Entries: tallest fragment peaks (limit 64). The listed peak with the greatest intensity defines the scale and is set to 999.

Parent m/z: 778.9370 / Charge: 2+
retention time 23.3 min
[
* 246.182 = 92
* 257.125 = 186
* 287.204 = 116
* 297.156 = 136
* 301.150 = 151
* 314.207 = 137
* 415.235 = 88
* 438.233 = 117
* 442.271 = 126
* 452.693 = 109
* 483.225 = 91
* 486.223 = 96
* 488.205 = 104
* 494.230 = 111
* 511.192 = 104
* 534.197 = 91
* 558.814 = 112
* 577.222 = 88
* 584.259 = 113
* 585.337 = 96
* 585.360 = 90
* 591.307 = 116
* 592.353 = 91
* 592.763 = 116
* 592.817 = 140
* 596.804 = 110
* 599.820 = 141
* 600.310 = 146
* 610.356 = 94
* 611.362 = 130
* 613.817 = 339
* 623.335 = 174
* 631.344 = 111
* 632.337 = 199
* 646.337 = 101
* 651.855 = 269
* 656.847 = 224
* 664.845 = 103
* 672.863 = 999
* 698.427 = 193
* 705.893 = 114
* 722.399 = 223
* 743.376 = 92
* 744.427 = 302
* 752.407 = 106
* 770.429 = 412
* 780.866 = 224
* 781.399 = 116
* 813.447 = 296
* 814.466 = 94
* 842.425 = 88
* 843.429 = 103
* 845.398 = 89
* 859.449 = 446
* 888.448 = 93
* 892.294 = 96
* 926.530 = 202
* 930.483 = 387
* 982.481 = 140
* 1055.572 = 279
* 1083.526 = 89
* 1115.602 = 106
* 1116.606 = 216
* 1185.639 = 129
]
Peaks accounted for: {"y2": 246.182, "y5": 631.344, "y6": 744.427, "y7": 859.449, "y8": 930.483, "y9": 1115.602, "y11 2+": 672.863, "y12 2+": 722.399, "b3": 314.207, "b4": 442.271, "b6": 698.427, "b7": 813.447, "b8": 926.530, "b9": 1055.572, "b12 2+": 705.893, "y7-NH3": 842.425, "y10-NH3 2+": 613.817, "b5-NH3": 610.356, "p-NH3 2+": 770.429, "internal QQ": 257.125, "internal DLEQ": 486.223}
Matches:
#1 LVTQK[Carbamidomethyl]ADLEQQVK	0.90
PTMs: carbamidomethylation on K5; Formula: C67H117N19O23; Calculated mass: 1555.8570 Da; Bond coverage: 11 of 12; Measured neutral mass: 1555.859 Da

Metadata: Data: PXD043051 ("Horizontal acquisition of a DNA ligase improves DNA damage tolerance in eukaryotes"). Species: Adineta vaga. Conditions of this sample: material: whole animal soluble protein extract. Cleavage enzyme: trypsin. Spectra from timsTOF Pro.